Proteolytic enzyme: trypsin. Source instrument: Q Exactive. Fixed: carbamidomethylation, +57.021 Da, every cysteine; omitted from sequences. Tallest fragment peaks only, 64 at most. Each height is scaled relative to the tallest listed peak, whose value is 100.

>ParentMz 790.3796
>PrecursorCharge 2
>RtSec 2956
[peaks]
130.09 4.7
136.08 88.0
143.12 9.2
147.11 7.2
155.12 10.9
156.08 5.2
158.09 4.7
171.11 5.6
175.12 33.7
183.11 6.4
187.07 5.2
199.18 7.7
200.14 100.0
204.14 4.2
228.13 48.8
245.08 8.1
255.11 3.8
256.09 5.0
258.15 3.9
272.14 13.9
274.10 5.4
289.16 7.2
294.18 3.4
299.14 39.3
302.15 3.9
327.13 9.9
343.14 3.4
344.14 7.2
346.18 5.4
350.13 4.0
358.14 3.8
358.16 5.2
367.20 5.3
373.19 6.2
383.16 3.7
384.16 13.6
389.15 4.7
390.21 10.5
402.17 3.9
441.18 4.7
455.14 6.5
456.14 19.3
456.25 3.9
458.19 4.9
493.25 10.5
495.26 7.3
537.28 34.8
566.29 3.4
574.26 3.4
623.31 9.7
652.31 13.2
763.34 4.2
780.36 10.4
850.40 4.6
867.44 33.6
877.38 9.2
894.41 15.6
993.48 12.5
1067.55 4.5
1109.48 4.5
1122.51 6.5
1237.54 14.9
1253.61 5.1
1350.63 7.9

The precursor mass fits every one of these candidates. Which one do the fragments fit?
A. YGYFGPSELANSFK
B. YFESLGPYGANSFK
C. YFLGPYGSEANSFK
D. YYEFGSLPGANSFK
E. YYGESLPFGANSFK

The answer is E. The b and y ions that match come to 5 for A, 5 for B, 4 for C, 7 for D and 10 for E.

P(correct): 99%
Fragment ions: 147.11 = y_1+, 294.18 = y_2+, 495.26 = y_4+, 566.29 = y_5+, 623.31 = y_6+, 867.44 = y_8+, 1067.55 = y_10+, 1253.61 = y_12+, 327.13 = b_2+, 384.16 = b_3+, 130.09 = y_1-NH3+, 850.40 = y_8-NH3+, 299.14 = a_2+, 256.09 = internal GES-H2O, 274.10 = internal GES, 302.15 = internal PFG, 350.13 = internal YGE, 373.19 = internal PFGA, 574.26 = internal PFGANS, 136.08 = immonium Y